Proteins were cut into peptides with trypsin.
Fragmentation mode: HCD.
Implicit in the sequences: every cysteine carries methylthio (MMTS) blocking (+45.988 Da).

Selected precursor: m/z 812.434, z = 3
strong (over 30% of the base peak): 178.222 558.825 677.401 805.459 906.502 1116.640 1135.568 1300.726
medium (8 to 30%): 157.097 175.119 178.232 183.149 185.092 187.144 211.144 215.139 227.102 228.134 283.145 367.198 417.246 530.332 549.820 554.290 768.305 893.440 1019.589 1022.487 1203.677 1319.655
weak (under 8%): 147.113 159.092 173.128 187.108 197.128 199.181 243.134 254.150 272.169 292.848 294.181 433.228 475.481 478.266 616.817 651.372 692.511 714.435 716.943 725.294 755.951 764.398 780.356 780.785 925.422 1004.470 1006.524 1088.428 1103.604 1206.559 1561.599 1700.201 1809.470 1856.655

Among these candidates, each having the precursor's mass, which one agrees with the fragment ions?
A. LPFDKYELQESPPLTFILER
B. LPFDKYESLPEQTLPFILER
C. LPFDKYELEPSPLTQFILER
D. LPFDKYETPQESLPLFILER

Answer C: LPFDKYELEPSPLTQFILER. In terms of matched b and y ions, the counts are 9 for A, 10 for B, 18 for C and 7 for D.

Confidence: very strong
Ion assignments: 1116.64 [y9]; 906.50 [y7]; 558.83 [y9²⁺]; 1300.73 [y11]; 1135.57 [b9]; 677.40 [y5]; 805.46 [y6]; 183.15 [a2]; 211.14 [b2]; 1019.59 [y8]; 215.14 [int LT]; 893.44 [b7]; 175.12 [y1]; 187.14 [int LT-CO]; 227.10 [int EP]; 157.10 [int PS-CO]; 1203.68 [y10]; 530.33 [y4]; 185.09 [int PS]; 417.25 [y3]; 549.82 [y9-H2O²⁺]; 1319.66 [b11]; 780.36 [int PFDKYE]; 1006.52 [b8]; 243.13 [int EL]; 764.40 [b6]; 197.13 [int LT-H2O]; 616.82 [b10²⁺]